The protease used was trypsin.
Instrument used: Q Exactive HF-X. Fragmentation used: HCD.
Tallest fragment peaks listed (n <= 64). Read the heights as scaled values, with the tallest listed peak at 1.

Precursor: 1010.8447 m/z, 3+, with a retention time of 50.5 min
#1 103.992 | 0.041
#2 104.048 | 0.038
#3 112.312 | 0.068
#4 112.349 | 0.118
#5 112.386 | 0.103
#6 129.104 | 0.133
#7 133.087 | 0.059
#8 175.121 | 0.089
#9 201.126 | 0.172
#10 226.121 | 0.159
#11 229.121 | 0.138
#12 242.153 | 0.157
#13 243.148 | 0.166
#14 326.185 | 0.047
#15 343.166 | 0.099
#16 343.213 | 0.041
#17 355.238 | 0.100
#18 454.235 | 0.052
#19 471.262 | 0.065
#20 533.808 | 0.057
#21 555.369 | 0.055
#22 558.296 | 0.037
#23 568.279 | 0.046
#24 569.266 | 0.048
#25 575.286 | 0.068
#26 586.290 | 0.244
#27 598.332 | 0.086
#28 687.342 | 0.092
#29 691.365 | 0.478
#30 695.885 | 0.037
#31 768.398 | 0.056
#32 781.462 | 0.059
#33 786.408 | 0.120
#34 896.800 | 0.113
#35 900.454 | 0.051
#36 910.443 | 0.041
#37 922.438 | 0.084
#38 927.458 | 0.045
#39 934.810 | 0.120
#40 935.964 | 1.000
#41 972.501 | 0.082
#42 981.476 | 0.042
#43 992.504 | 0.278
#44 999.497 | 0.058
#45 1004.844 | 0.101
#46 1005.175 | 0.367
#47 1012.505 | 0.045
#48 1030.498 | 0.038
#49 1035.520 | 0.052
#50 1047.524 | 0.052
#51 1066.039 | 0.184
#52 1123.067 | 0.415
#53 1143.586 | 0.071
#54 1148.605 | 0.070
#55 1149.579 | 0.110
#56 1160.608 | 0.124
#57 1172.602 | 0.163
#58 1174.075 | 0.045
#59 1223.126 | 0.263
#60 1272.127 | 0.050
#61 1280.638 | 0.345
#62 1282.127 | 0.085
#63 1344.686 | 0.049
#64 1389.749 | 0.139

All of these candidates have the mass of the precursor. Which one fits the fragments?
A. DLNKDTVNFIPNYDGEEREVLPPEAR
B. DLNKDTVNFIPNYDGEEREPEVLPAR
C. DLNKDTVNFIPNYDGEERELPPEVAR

The answer is DLNKDTVNFIPNYDGEEREPEVLPAR, option B. Count the b and y ions that match: 22 for A, 24 for B and 22 for C.

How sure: 0.99
Peak annotations:
- y16++, 935.964
- y12++, 691.365
- y19++, 1123.067
- prec-NH3+++, 1005.175
- y22++, 1280.638
- y17++, 992.504
- y21++, 1223.126
- b5, 586.290
- y18++, 1066.039
- a2, 201.126
- int(NK), 243.148
- y20++, 1172.602
- b2, 229.121
- b10, 1160.608
- b7, 786.408
- y24+++, 934.810
- prec-H2O+++, 1004.844
- b3, 343.166
- b6, 687.342
- y1, 175.121
- y10++, 598.332
- y25+++, 972.501
- b10-NH3, 1143.586
- b4, 471.262
- y7, 781.462
- y9++, 533.808
- b7-H2O, 768.398
- y5, 555.369
- b9, 1047.524
- b4-NH3, 454.235
- b8, 900.454
- y22-NH3++, 1272.127
- y23++, 1344.686
- b5-NH3, 569.266
- y3-NH3, 326.185
- b5-H2O, 568.279
- y16-NH3++, 927.458
- y3, 343.213
- b9-NH3, 1030.498
- a5, 558.296